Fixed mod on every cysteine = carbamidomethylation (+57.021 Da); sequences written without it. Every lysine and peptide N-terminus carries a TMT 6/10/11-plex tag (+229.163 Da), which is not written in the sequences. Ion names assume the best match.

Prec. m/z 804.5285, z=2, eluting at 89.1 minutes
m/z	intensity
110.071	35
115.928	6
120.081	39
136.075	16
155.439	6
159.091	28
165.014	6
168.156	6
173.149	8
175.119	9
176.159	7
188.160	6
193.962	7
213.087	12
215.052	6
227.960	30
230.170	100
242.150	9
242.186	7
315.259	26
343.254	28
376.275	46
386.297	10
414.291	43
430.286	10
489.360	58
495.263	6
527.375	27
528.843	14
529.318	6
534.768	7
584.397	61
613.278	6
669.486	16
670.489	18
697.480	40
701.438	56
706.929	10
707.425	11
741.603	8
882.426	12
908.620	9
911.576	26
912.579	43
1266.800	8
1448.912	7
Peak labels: 376.275 y1 +K, 489.360 y2 +I, 701.438 y4 +PD, 911.576 y6 +PL, 343.254 b1 +L, 414.291 b2 +A, 527.375 b3 +L, 584.397 b4 +G, 697.480 b5 +L, 315.259 a1, 386.297 a2, 669.486 a5, 213.087 int. PD, 242.150 int. ALG, 230.170 tag ion
Candidates:
* LALGLPLPDIK | very high
Modified residues: only the fixed ones; Formula: C71[13C]8H136N14[15N]2O18; Monoisotopic mass: 1607.0428 Da; Error: -0.2 ppm; Cleavages seen: 8 of 10; From protein: Multifunctional protein r (r, P05990); Residues: 719-729; Residues the ladder does not order: P6-L7, P8-D9

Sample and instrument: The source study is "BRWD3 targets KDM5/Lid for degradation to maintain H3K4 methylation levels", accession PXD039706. The analysed material came from Drosophila melanogaster. The sample: material: embryos; time: 18-24 h after egg laying; extract: anti-HA immunoprecipitation; mixed conditions: BRWD3-HA IP and Oregon-R control IP, 3 replicates each. enzyme=trypsin. How were the spectra acquired? On Orbitrap Fusion, using HCD.